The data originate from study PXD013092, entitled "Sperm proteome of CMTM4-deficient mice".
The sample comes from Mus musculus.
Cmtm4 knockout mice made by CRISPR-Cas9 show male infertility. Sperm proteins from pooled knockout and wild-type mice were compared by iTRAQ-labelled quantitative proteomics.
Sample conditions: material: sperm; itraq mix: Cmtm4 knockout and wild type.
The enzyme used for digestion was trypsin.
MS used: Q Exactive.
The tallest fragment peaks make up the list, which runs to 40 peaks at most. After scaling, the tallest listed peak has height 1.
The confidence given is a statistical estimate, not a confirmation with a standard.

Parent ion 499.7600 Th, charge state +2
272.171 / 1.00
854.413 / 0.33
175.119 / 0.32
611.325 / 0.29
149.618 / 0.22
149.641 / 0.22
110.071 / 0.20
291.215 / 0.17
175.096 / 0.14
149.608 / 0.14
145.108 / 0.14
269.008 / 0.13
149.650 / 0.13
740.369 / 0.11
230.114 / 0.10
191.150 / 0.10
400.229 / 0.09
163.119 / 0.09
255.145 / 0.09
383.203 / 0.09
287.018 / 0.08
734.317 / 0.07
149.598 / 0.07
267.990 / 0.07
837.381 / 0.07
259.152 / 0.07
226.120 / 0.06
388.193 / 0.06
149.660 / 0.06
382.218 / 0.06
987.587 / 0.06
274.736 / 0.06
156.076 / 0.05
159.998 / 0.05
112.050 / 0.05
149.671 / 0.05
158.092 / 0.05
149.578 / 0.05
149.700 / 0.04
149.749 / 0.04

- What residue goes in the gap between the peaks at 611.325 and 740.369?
  The peaks are 129.044 apart, matching glutamate (E) with residue mass 129.043.

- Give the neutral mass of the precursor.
  (m/z − 1.00728) × 2 = 997.505 Da.

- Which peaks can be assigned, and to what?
  * 145.108 = cleaved tag
* 158.092 = y1-NH3
* 175.119 = y1
* 259.152 = b1
* 382.218 = y3-H2O
* 383.203 = y3-NH3
* 388.193 = b2
* 400.229 = y3
* 611.325 = y5
* 740.369 = y6

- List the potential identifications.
  (+144.10)-NEPNPQR (confidence 0.90)